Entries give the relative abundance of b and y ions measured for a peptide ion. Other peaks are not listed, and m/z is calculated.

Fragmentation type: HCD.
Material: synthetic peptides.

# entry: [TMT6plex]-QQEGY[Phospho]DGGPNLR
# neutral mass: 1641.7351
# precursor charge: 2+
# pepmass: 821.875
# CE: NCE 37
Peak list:
m/z=1468.631 RelativeIntensity=0.06 id=b11
m/z=1355.547 RelativeIntensity=0.05 id=b10
m/z=1144.451 RelativeIntensity=0.11 id=b8
m/z=1087.429 RelativeIntensity=0.07 id=b7
m/z=1030.408 RelativeIntensity=0.29 id=b6
m/z=1028.420 RelativeIntensity=0.09 id=y9
m/z=915.381 RelativeIntensity=0.08 id=b5
m/z=728.369 RelativeIntensity=0.05 id=y7
m/z=672.351 RelativeIntensity=0.08 id=b4
m/z=615.330 RelativeIntensity=0.17 id=b3
m/z=613.342 RelativeIntensity=1.00 id=y6
m/z=556.320 RelativeIntensity=0.07 id=y5
m/z=499.299 RelativeIntensity=0.13 id=y4
m/z=486.287 RelativeIntensity=0.18 id=b2
m/z=358.229 RelativeIntensity=0.36 id=b1
m/z=288.203 RelativeIntensity=0.12 id=y2
m/z=175.119 RelativeIntensity=0.49 id=y1

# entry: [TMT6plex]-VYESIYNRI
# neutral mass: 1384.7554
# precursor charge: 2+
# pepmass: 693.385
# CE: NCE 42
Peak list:
m/z=1057.531 RelativeIntensity=0.20 id=y8
m/z=984.524 RelativeIntensity=0.08 id=b6
m/z=894.468 RelativeIntensity=0.07 id=y7
m/z=821.461 RelativeIntensity=0.39 id=b5
m/z=765.425 RelativeIntensity=0.21 id=y6
m/z=708.377 RelativeIntensity=1.00 id=b4
m/z=678.393 RelativeIntensity=0.06 id=y5
m/z=627.838 RelativeIntensity=0.05 id=b8 2+
m/z=621.345 RelativeIntensity=0.61 id=b3
m/z=565.309 RelativeIntensity=0.12 id=y4
m/z=492.302 RelativeIntensity=0.27 id=b2
m/z=402.246 RelativeIntensity=0.09 id=y3
m/z=329.239 RelativeIntensity=0.79 id=b1
m/z=288.203 RelativeIntensity=0.12 id=y2
m/z=132.102 RelativeIntensity=0.02 id=y1

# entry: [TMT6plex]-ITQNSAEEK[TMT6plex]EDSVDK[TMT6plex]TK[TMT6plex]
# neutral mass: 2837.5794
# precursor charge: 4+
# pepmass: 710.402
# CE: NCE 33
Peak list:
m/z=1135.709 RelativeIntensity=0.01 id=y6
m/z=1134.120 RelativeIntensity=0.01 id=y14 2+
m/z=1102.558 RelativeIntensity=0.06 id=b8
m/z=1003.010 RelativeIntensity=0.38 id=b14 2+
m/z=998.064 RelativeIntensity=0.03 id=y11 2+
m/z=973.515 RelativeIntensity=0.08 id=b7
m/z=949.608 RelativeIntensity=0.01 id=y4
m/z=933.543 RelativeIntensity=0.04 id=y10 2+
m/z=852.446 RelativeIntensity=0.44 id=b11 2+
m/z=844.473 RelativeIntensity=0.04 id=b6
m/z=832.785 RelativeIntensity=0.44 id=y16 3+
m/z=821.778 RelativeIntensity=0.05 id=b16 3+
m/z=799.102 RelativeIntensity=0.06 id=y15 3+
m/z=794.933 RelativeIntensity=0.08 id=b10 2+
m/z=788.095 RelativeIntensity=0.04 id=b15 3+
m/z=756.416 RelativeIntensity=0.06 id=y14 3+
m/z=730.411 RelativeIntensity=0.08 id=b9 2+
m/z=718.402 RelativeIntensity=0.08 id=y13 3+
m/z=690.393 RelativeIntensity=0.09 id=y8 2+
m/z=689.391 RelativeIntensity=0.06 id=y12 3+
m/z=686.403 RelativeIntensity=0.05 id=b4
m/z=665.712 RelativeIntensity=0.06 id=y11 3+
m/z=625.871 RelativeIntensity=0.11 id=y7 2+
m/z=622.698 RelativeIntensity=0.22 id=y10 3+
m/z=579.684 RelativeIntensity=0.24 id=y9 3+
m/z=572.361 RelativeIntensity=0.05 id=b3
m/z=568.358 RelativeIntensity=0.66 id=y6 2+
m/z=524.842 RelativeIntensity=0.04 id=y5 2+
m/z=477.323 RelativeIntensity=0.05 id=y2
m/z=475.308 RelativeIntensity=0.06 id=y4 2+
m/z=444.302 RelativeIntensity=0.05 id=b2
m/z=417.794 RelativeIntensity=1.00 id=y3 2+
m/z=376.276 RelativeIntensity=0.09 id=y1
m/z=343.254 RelativeIntensity=0.22 id=b1

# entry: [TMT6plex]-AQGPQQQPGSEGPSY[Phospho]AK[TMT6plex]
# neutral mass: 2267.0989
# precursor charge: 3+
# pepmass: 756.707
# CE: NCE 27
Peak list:
m/z=1394.686 RelativeIntensity=0.07 id=b12
m/z=1337.665 RelativeIntensity=0.08 id=b11
m/z=1301.598 RelativeIntensity=0.17 id=y10
m/z=1208.622 RelativeIntensity=0.03 id=b10
m/z=1204.545 RelativeIntensity=0.02 id=y9
m/z=1147.523 RelativeIntensity=0.03 id=y8
m/z=1121.590 RelativeIntensity=0.03 id=b9
m/z=1060.491 RelativeIntensity=0.02 id=y7
m/z=967.516 RelativeIntensity=0.62 id=b7
m/z=931.449 RelativeIntensity=0.21 id=y6
m/z=874.427 RelativeIntensity=0.16 id=y5
m/z=839.457 RelativeIntensity=0.13 id=b6
m/z=779.361 RelativeIntensity=0.01 id=y12 2+
m/z=777.375 RelativeIntensity=0.03 id=y4
m/z=715.332 RelativeIntensity=0.02 id=y11 2+
m/z=711.399 RelativeIntensity=0.17 id=b5
m/z=690.343 RelativeIntensity=0.04 id=y3
m/z=651.302 RelativeIntensity=1.00 id=y10 2+
m/z=583.340 RelativeIntensity=0.01 id=b4
m/z=574.265 RelativeIntensity=0.05 id=y8 2+
m/z=530.749 RelativeIntensity=0.05 id=y7 2+
m/z=486.287 RelativeIntensity=0.08 id=b3
m/z=466.228 RelativeIntensity=0.40 id=y6 2+
m/z=447.313 RelativeIntensity=0.12 id=y2
m/z=437.717 RelativeIntensity=0.39 id=y5 2+
m/z=429.266 RelativeIntensity=0.06 id=b2
m/z=376.276 RelativeIntensity=0.05 id=y1
m/z=301.207 RelativeIntensity=0.01 id=b1

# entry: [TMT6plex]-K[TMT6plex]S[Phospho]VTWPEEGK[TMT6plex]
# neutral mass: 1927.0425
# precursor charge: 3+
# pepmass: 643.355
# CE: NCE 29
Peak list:
m/z=1174.631 RelativeIntensity=0.05 id=y8
m/z=1075.562 RelativeIntensity=0.14 id=y7
m/z=974.514 RelativeIntensity=0.15 id=y6
m/z=788.435 RelativeIntensity=1.00 id=y5
m/z=748.384 RelativeIntensity=0.03 id=b8 2+
m/z=691.382 RelativeIntensity=0.14 id=y4
m/z=683.862 RelativeIntensity=0.05 id=b7 2+
m/z=619.341 RelativeIntensity=0.02 id=b6 2+
m/z=587.428 RelativeIntensity=0.03 id=b1
m/z=570.815 RelativeIntensity=0.23 id=b5 2+
m/z=562.340 RelativeIntensity=0.31 id=y3
m/z=487.761 RelativeIntensity=0.09 id=y6 2+
m/z=433.297 RelativeIntensity=0.24 id=y2
m/z=427.251 RelativeIntensity=0.16 id=b3 2+
m/z=394.721 RelativeIntensity=0.34 id=y5 2+
m/z=377.717 RelativeIntensity=0.27 id=b2 2+
m/z=376.276 RelativeIntensity=0.07 id=y1
m/z=294.218 RelativeIntensity=0.06 id=b1 2+

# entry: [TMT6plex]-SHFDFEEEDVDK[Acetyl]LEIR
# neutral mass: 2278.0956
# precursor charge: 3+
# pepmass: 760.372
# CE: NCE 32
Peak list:
m/z=1287.643 RelativeIntensity=0.14 id=y10
m/z=1158.600 RelativeIntensity=0.16 id=y9
m/z=1029.557 RelativeIntensity=0.32 id=y8
m/z=992.468 RelativeIntensity=0.14 id=b6
m/z=914.531 RelativeIntensity=0.22 id=y7
m/z=863.425 RelativeIntensity=0.15 id=b5
m/z=815.462 RelativeIntensity=0.57 id=y6
m/z=716.357 RelativeIntensity=0.42 id=b4
m/z=700.435 RelativeIntensity=0.33 id=y5
m/z=683.293 RelativeIntensity=0.24 id=b9 2+
m/z=625.780 RelativeIntensity=0.08 id=b8 2+
m/z=601.330 RelativeIntensity=0.10 id=b3
m/z=561.259 RelativeIntensity=0.30 id=b7 2+
m/z=530.330 RelativeIntensity=0.22 id=y4
m/z=496.737 RelativeIntensity=0.47 id=b6 2+
m/z=454.261 RelativeIntensity=0.30 id=b2
m/z=432.216 RelativeIntensity=0.29 id=b5 2+
m/z=417.246 RelativeIntensity=0.18 id=y3
m/z=358.682 RelativeIntensity=1.00 id=b4 2+
m/z=288.203 RelativeIntensity=0.20 id=y2
m/z=175.119 RelativeIntensity=0.18 id=y1

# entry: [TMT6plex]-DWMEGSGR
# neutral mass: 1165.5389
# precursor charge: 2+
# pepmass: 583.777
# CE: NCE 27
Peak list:
m/z=992.435 RelativeIntensity=0.17 id=b7
m/z=935.413 RelativeIntensity=0.18 id=b6
m/z=848.381 RelativeIntensity=0.16 id=b5
m/z=822.356 RelativeIntensity=0.60 id=y7
m/z=791.360 RelativeIntensity=0.75 id=b4
m/z=662.317 RelativeIntensity=0.23 id=b3
m/z=636.277 RelativeIntensity=0.15 id=y6
m/z=531.276 RelativeIntensity=0.14 id=b2
m/z=505.237 RelativeIntensity=0.08 id=y5
m/z=376.194 RelativeIntensity=1.00 id=y4
m/z=345.197 RelativeIntensity=0.84 id=b1
m/z=232.140 RelativeIntensity=0.06 id=y2
m/z=175.119 RelativeIntensity=0.87 id=y1

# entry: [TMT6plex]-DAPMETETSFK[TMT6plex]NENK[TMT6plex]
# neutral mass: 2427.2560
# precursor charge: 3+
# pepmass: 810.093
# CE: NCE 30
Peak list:
m/z=1042.540 RelativeIntensity=0.33 id=y14 2+
m/z=1007.022 RelativeIntensity=0.67 id=y13 2+
m/z=969.980 RelativeIntensity=0.17 id=b13 2+
m/z=848.437 RelativeIntensity=0.17 id=b11 2+
m/z=828.454 RelativeIntensity=0.17 id=y10 2+
m/z=777.930 RelativeIntensity=0.33 id=y9 2+
m/z=733.404 RelativeIntensity=0.17 id=y4
m/z=713.409 RelativeIntensity=0.33 id=y8 2+
m/z=662.885 RelativeIntensity=0.17 id=y7 2+
m/z=619.361 RelativeIntensity=0.17 id=y3
m/z=545.835 RelativeIntensity=0.17 id=y5 2+
m/z=490.319 RelativeIntensity=0.17 id=y2
m/z=416.234 RelativeIntensity=0.67 id=b2
m/z=376.276 RelativeIntensity=0.50 id=y1
m/z=345.197 RelativeIntensity=1.00 id=b1

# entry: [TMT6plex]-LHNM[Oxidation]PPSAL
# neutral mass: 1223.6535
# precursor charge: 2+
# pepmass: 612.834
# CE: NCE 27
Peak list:
m/z=745.355 RelativeIntensity=0.03 id=y7
m/z=741.392 RelativeIntensity=0.92 id=b4
m/z=631.312 RelativeIntensity=0.04 id=y6
m/z=594.356 RelativeIntensity=0.15 id=b3
m/z=547.287 RelativeIntensity=0.51 id=b8 2+
m/z=511.768 RelativeIntensity=0.36 id=b7 2+
m/z=484.277 RelativeIntensity=1.00 id=y5
m/z=480.313 RelativeIntensity=0.10 id=b2
m/z=468.252 RelativeIntensity=0.01 id=b6 2+
m/z=419.726 RelativeIntensity=0.18 id=b5 2+
m/z=387.224 RelativeIntensity=0.08 id=y4
m/z=371.199 RelativeIntensity=0.36 id=b4 2+
m/z=343.254 RelativeIntensity=0.04 id=b1
m/z=132.102 RelativeIntensity=0.01 id=y1

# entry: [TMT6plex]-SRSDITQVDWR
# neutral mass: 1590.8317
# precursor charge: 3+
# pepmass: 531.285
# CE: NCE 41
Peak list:
m/z=1017.553 RelativeIntensity=0.03 id=b7
m/z=917.484 RelativeIntensity=0.06 id=y7
m/z=889.494 RelativeIntensity=0.02 id=b6
m/z=804.400 RelativeIntensity=0.06 id=y6
m/z=788.446 RelativeIntensity=0.02 id=b5
m/z=703.352 RelativeIntensity=0.05 id=y5
m/z=675.362 RelativeIntensity=0.06 id=b4
m/z=616.328 RelativeIntensity=0.22 id=b9 2+
m/z=575.294 RelativeIntensity=0.04 id=y4
m/z=558.814 RelativeIntensity=0.03 id=b8 2+
m/z=509.280 RelativeIntensity=0.18 id=b7 2+
m/z=476.225 RelativeIntensity=0.03 id=y3
m/z=445.251 RelativeIntensity=0.05 id=b6 2+
m/z=394.727 RelativeIntensity=0.03 id=b5 2+
m/z=361.198 RelativeIntensity=1.00 id=y2
m/z=338.185 RelativeIntensity=0.52 id=b4 2+
m/z=280.671 RelativeIntensity=0.02 id=b3 2+
m/z=237.155 RelativeIntensity=0.07 id=b2 2+
m/z=175.119 RelativeIntensity=0.25 id=y1

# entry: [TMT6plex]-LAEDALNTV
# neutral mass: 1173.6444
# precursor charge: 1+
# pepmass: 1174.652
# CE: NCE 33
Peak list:
m/z=1057.573 RelativeIntensity=0.10 id=b8
m/z=956.525 RelativeIntensity=0.28 id=b7
m/z=842.482 RelativeIntensity=0.40 id=b6
m/z=729.398 RelativeIntensity=0.71 id=b5
m/z=658.361 RelativeIntensity=1.00 id=b4
m/z=543.334 RelativeIntensity=0.23 id=b3
m/z=414.291 RelativeIntensity=0.22 id=b2
m/z=343.254 RelativeIntensity=0.28 id=b1

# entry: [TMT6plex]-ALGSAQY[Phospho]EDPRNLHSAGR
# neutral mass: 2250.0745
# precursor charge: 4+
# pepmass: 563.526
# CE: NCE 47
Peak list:
m/z=757.441 RelativeIntensity=0.05 id=b6
m/z=754.395 RelativeIntensity=0.10 id=y7
m/z=640.353 RelativeIntensity=0.04 id=y6
m/z=629.382 RelativeIntensity=0.10 id=b5
m/z=558.345 RelativeIntensity=0.46 id=b4
m/z=527.268 RelativeIntensity=0.15 id=y5
m/z=504.278 RelativeIntensity=1.00 id=y9 2+
m/z=471.313 RelativeIntensity=0.43 id=b3
m/z=455.752 RelativeIntensity=0.03 id=y8 2+
m/z=414.291 RelativeIntensity=0.28 id=b2
m/z=390.210 RelativeIntensity=0.39 id=y4
m/z=336.521 RelativeIntensity=0.03 id=y9 3+
m/z=303.178 RelativeIntensity=0.10 id=y3
m/z=301.207 RelativeIntensity=0.42 id=b1
m/z=264.138 RelativeIntensity=0.04 id=y5 2+
m/z=232.140 RelativeIntensity=0.05 id=y2
m/z=175.119 RelativeIntensity=0.16 id=y1